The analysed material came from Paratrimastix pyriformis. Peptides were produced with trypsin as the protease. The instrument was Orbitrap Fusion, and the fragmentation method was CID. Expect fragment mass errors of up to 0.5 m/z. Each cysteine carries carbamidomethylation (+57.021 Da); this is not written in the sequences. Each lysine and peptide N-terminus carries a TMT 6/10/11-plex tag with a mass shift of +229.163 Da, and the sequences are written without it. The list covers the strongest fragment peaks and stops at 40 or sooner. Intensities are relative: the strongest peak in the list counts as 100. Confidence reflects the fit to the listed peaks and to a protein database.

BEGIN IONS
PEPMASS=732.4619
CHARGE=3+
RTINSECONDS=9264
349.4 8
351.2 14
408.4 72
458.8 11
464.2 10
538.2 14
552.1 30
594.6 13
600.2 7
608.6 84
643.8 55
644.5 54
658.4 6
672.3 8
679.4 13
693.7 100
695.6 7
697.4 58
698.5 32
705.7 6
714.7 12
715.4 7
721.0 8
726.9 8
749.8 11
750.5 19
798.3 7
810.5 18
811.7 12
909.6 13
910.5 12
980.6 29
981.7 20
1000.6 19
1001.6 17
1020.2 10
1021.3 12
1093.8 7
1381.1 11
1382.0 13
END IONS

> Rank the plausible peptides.
KIDTWLAVLPQIIAR [0.99]

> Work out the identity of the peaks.
349.4 y(6)++
351.2 b(2)++
408.4 b(3)++
458.8 b(4)++
552.1 b(5)++
600.2 y(5)+
608.6 b(6)++
643.8 b(7)++
672.3 a(2)+
679.4 y(6)-H2O+
693.7 b(8)++
697.4 y(6)+
698.5 y(6)+ isotope
749.8 b(9)++
810.5 y(7)+
811.7 y(7)+ isotope
909.6 y(8)+
980.6 y(9)+
981.7 y(9)+ isotope
1093.8 y(10)+

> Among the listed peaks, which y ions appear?
y5, y6, y7, y8, y9 and y10.

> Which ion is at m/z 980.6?
m/z 980.6 is identified as y(9)+, representing the last 9 residues (AVLPQIIAR), charge 1+.

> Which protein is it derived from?
Serine/threonine-protein kinase TOR (PAPYR_2437, A0ABQ8USE4), residues 1960 to 1974.